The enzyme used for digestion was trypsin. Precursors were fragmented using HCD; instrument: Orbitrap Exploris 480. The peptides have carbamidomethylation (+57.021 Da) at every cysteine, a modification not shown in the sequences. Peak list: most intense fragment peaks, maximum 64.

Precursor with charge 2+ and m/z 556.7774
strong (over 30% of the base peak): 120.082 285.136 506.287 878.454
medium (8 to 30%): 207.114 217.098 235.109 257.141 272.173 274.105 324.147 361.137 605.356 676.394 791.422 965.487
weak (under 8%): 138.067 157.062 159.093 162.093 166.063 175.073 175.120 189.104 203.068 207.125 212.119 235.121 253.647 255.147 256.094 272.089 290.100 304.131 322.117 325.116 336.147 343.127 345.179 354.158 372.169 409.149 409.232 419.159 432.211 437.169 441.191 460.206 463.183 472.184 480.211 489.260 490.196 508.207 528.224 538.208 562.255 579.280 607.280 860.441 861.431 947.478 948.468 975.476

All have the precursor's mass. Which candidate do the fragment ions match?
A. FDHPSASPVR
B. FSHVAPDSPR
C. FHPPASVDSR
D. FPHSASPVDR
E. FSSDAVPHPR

Option E, FSSDAVPHPR. Matching b and y ions: 2 for A, 6 for B, 3 for C, 2 for D and 13 for E.

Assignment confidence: near certain
Peak labels: 120.082 immonium F; 157.062 int SS-H2O; 175.073 int SS; 175.120 y1; 203.068 int SD; 207.114 a2; 207.125 int PH-CO; 217.098 b2-H2O; 235.109 b2; 235.121 int PH; 255.147 y2-NH3; 256.094 int SDA-H2O; 272.089 int SSD-H2O; 272.173 y2; 274.105 int SDA; 290.100 int SSD; 304.131 b3-H2O; 361.137 int SSDA; 409.232 y3; 419.159 b4-H2O; 437.169 b4; 480.211 a5; 489.260 y4-NH3; 490.196 b5-H2O; 506.287 y4; 508.207 b5; 579.280 a6; 605.356 y5; 607.280 b6; 676.394 y6; 791.422 y7; 860.441 y8-H2O; 861.431 y8-NH3; 878.454 y8; 947.478 y9-H2O; 948.468 y9-NH3; 965.487 y9